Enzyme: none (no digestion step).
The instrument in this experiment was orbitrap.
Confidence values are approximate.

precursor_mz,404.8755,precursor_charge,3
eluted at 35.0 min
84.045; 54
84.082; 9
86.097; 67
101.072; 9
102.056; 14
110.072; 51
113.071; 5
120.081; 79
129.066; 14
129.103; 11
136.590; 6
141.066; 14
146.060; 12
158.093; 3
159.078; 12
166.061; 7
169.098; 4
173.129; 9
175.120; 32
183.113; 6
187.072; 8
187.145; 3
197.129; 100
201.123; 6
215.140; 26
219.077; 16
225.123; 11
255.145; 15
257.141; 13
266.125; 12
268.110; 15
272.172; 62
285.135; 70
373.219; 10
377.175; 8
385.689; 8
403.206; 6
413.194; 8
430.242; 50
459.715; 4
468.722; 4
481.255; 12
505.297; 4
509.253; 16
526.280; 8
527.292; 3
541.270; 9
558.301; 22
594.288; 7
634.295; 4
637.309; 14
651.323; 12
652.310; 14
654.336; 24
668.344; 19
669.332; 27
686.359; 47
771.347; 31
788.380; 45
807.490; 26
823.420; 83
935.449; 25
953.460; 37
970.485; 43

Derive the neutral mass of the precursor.
Mass (neutral) 1211.605 Da, computed as (m/z − 1.00728) × 3.

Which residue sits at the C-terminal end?
R, arginine.

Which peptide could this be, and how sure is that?
ELFHQQGTPR
Match confidence: secure

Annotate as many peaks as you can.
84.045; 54 [Imm-E-H2O]
84.082; 9 [n/a]
86.097; 67 [Imm-L/I]
101.072; 9 [Imm-Q]
102.056; 14 [a1]
110.072; 51 [Imm-H]
113.071; 5 [n/a]
120.081; 79 [Imm-F]
129.066; 14 [n/a]
129.103; 11 [n/a]
136.590; 6 [y2++]
141.066; 14 [int. GT-H2O]
146.060; 12 [n/a]
158.093; 3 [y1-NH3]
159.078; 12 [int. GT]
166.061; 7 [n/a]
169.098; 4 [n/a]
173.129; 9 [n/a]
175.120; 32 [y1]
183.113; 6 [n/a]
187.072; 8 [n/a]
187.145; 3 [n/a]
197.129; 100 [n/a]
201.123; 6 [n/a]
215.140; 26 [a2]
219.077; 16 [n/a]
225.123; 11 [b2-H2O]
255.145; 15 [y2-NH3]
257.141; 13 [int. FH-CO]
266.125; 12 [int. HQ]
268.110; 15 [n/a]
272.172; 62 [y2]
285.135; 70 [int. FH]
373.219; 10 [y3]
377.175; 8 [n/a]
385.689; 8 [n/a]
403.206; 6 [y7-H2O++]
413.194; 8 [int. FHQ]
430.242; 50 [y4]
459.715; 4 [n/a]
468.722; 4 [n/a]
481.255; 12 [n/a]
505.297; 4 [n/a]
509.253; 16 [b4-H2O]
526.280; 8 [int. LFHQ]
527.292; 3 [n/a]
541.270; 9 [y5-NH3]
558.301; 22 [y5]
594.288; 7 [n/a]
634.295; 4 [n/a]
637.309; 14 [b5-H2O]
651.323; 12 [n/a]
652.310; 14 [n/a]
654.336; 24 [n/a]
668.344; 19 [y6-H2O]
669.332; 27 [y6-NH3]
686.359; 47 [y6]
771.347; 31 [n/a]
788.380; 45 [n/a]
807.490; 26 [n/a]
823.420; 83 [y7]
935.449; 25 [n/a]
953.460; 37 [y8-NH3]
970.485; 43 [y8]

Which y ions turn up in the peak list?
y1, y2, y3, y4, y5, y6, y7 and y8.

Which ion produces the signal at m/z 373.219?
The identity of the m/z 373.219 peak is y3: the last 3 residues (TPR), charge 1+.

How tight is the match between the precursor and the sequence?
Using the theoretical m/z of 404.8755, one obtains an error of 0.0 ppm.

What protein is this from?
Lamin-B1 (LMNB1, P20700), residues 568 to 577.